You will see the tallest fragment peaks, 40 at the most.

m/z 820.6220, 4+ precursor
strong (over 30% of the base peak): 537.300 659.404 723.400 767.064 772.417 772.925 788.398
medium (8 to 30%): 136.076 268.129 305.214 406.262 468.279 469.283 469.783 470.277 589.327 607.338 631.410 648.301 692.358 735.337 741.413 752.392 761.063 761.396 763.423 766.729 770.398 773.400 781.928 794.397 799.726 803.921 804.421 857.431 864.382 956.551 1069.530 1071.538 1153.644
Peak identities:
* 136.076 = Y immonium
* 305.214 = whole tag
* 589.327 = b3-H2O
* 607.338 = b3
* 648.301 = y7
* 735.337 = y8
* 752.392 = b4-H2O
* 770.398 = b4
* 857.431 = b5
* 864.382 = y9
Candidate: [TMTpro]-QSSYSQQPYNNQGQQQNMESSGSQGGR (0.60); or something else (0.40)
Measured neutral mass: 3278.459 Da

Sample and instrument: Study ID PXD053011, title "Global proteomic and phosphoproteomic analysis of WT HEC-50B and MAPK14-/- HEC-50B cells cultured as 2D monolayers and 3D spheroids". Taxon: Homo sapiens. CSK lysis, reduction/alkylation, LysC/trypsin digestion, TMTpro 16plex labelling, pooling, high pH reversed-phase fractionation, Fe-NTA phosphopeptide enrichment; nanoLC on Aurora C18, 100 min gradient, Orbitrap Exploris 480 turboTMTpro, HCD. Sample details: strain: HEC-50B; material: cells; time: 12 days culture; extract: phosphopeptides (Fe-NTA enrichment); mixed conditions: wild type and MAPK14 knockout, 2D monolayer and 3D spheroid; fraction: 4. Digestion was done with trypsin. Instrument used: Orbitrap Exploris 480. Fragmentation used: HCD.